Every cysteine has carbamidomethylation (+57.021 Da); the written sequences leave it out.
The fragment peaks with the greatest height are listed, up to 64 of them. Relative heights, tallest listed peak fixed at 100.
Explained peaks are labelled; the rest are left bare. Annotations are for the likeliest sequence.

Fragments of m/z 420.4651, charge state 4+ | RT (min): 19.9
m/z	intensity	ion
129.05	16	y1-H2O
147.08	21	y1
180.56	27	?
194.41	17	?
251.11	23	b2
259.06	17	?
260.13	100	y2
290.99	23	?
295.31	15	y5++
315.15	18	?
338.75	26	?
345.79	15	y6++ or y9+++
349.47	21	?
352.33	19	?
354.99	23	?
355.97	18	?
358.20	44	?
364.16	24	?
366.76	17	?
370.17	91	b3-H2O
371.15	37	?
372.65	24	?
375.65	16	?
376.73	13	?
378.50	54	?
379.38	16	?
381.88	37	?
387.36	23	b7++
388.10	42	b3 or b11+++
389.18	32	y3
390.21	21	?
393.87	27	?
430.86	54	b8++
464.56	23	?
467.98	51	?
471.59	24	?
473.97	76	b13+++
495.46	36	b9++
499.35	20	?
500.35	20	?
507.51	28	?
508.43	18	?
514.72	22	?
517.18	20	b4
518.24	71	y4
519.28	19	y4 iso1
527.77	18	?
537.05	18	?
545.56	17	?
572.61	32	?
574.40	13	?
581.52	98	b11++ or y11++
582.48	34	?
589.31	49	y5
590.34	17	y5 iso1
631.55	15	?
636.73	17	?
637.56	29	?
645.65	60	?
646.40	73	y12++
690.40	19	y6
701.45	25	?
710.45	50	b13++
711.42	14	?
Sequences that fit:
1. HLHEGAKSETAEELK (confidence 99%)
Precursor mass error: -0.5 ppm
Share of listed intensity explained: 48%
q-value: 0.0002
From protein: Apolipoprotein L1 (APOL1, O14791)
Organism: Homo sapiens
Observed mass: 1677.831 Da

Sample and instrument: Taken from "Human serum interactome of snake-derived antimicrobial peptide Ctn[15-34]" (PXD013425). Species sampled: Homo sapiens. Digestion protease: trypsin. Setup: LTQ Orbitrap Velos, CID. MS2 resolution: low (0.5 m/z tolerance).